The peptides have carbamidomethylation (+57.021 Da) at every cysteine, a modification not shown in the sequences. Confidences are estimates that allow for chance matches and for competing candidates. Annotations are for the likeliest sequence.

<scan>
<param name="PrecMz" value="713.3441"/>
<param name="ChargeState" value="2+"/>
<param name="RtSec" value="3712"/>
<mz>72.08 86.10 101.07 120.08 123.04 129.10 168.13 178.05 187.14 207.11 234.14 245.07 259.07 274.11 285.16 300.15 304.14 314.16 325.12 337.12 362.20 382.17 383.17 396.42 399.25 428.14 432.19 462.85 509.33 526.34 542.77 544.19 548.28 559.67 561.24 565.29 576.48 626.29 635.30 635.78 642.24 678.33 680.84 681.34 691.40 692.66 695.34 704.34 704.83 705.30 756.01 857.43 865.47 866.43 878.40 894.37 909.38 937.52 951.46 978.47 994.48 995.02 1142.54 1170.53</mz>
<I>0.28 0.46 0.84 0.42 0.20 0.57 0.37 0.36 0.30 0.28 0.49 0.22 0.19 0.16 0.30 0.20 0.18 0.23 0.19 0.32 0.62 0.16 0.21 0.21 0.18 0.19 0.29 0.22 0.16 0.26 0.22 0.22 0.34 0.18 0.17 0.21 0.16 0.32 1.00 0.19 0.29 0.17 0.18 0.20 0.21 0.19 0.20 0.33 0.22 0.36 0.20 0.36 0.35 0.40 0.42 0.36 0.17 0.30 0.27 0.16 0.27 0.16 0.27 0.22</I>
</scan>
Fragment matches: 635.30: y11++; 101.07: immonium Q; 362.20: y4; 129.10: a2; 86.10: immonium L/I; 878.40: b8; 865.47: y8; 548.28: y5; 704.34: precursor-H2O++; 626.29: y11-H2O++; 285.16: b3; 432.19: b4; 72.08: immonium V; 704.83: precursor-NH3++; 300.15: EGL internal; 695.34: y6; 561.24: b5; 678.33: y6-NH3
Proposed sequence: GVQM[Oxidation]EGLFWGASK
Conf.: 99%
Other candidates: -
Modified residues: oxidation on M4 | Elemental formula: C64H96N16O19S | Share of listed intensity explained: 39% | Bond coverage: 7 of 12 | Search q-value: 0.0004 | From protein: Elongation factor 1-delta (L484_005497, W9RY62) | Position in protein: 163-175 | Observed mass: 1424.674 Da | Residues the ladder does not order: G1-V2, G6-L7, G10-K13

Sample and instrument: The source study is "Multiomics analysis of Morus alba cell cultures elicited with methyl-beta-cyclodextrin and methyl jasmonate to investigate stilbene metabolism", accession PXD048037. In terms of species, the sample is from Morus alba. The peptides result from digestion with trypsin. MS instrument: 6550 iFunnel Q-TOF LC/MS | fragmentation: CID.